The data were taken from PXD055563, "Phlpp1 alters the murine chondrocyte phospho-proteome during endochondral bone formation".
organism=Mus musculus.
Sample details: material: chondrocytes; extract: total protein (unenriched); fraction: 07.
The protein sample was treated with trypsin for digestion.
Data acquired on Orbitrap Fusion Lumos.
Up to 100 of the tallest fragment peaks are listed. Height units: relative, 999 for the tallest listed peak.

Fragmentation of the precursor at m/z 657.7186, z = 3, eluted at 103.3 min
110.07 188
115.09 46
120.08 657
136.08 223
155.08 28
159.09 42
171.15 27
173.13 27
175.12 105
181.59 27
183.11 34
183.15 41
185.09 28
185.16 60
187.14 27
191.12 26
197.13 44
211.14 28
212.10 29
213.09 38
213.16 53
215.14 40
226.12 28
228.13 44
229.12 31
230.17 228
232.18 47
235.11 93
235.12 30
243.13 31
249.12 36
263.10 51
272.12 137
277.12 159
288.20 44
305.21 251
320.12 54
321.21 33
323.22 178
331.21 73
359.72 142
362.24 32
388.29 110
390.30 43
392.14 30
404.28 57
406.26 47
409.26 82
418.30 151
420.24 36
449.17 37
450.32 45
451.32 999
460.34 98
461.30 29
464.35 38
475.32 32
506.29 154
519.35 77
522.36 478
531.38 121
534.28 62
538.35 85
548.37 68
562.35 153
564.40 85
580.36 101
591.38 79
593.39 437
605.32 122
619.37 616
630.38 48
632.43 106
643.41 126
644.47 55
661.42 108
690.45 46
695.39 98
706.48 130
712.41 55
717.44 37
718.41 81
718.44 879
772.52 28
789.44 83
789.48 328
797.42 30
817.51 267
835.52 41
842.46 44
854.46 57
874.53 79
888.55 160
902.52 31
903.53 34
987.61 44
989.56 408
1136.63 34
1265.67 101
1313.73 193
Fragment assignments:
- 451.32: y1
- 718.44: b5
- 120.08: imm. F
- 619.37: b4
- 522.36: y2
- 593.39: y3
- 989.56: b8
- 817.51: b6
- 305.21: cleaved tag
- 277.12: internal-FE
- 506.29: b3
- 272.12: internal-VGD
- 706.48: y4
- 1265.67: b10
- 235.11: internal-DF-CO
- 409.26: y5-H2O²⁺
- 874.53: b7
- 591.38: a4
- 185.16: internal-LV-CO
- 320.12: internal-GDF
- 213.16: internal-LV
- 263.10: internal-DF
- 690.45: a5
- 835.52: y5
- 215.14: internal-EI-CO
- 449.17: internal-GDFE
- 249.12: internal-FE-CO
- 1136.63: b9
- 362.24: b1
- 243.13: internal-EI
- 392.14: internal-DFE
ID: [+304.2071]-GGSLVVGDFEIAAK[+304.2071]
How sure: 99%
Alternative assignments: nothing close
Formula: C77[13C]14H149N17[15N]4O26
Calculated mass: 1970.1334 Da
Precursor error: +0.3 ppm
Share of listed intensity explained: 56%
Bonds covered: 12 of 13
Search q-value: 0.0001
From protein: Ectonucleoside triphosphate diphosphohydrolase 6 (Entpd6, Q3U0P5)
Protein's organism: Mus musculus
Order not fixed by the main ion series: G2-S3